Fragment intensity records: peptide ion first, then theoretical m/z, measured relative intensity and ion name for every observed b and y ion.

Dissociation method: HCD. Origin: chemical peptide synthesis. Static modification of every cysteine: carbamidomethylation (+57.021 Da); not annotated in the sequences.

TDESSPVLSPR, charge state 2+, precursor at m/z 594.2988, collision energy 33
175.119 3 y1
217.082 59 b2
272.172 12 y2
286.182 1 y5++
334.708 14 y6++
346.124 19 b3
359.204 25 y3
378.224 2 y7++
433.157 4 b4
472.288 17 y4
520.189 2 b5
571.356 7 y5
617.241 1 b6
668.409 100 y6
716.310 1 b7
755.441 32 y7
829.394 1 b8
842.473 40 y8
971.516 22 y9
1086.543 3 y10

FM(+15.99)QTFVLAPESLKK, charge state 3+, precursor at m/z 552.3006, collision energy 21
147.113 6 y1
295.111 11 b2
351.213 45 y6++
386.732 25 y7++
443.274 20 y8++
616.866 5 y11++
671.286 20 b5
680.895 27 y12++
701.419 100 y6
754.413 4 y13++
770.354 46 b6
772.456 22 y7
883.438 19 b7
885.540 17 y8
954.475 6 b8

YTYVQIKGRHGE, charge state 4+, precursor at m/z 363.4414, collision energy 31
148.060 6 y1
205.082 7 y2
265.118 24 b2
341.861 4 y9+++
342.141 9 y3
342.183 19 y6++
396.216 3 y10+++
398.725 25 y7++
462.754 30 y8++
498.242 3 y4
512.288 100 y9++
555.263 69 y5
593.820 32 y10++
683.358 70 y6
796.442 50 y7
924.501 11 y8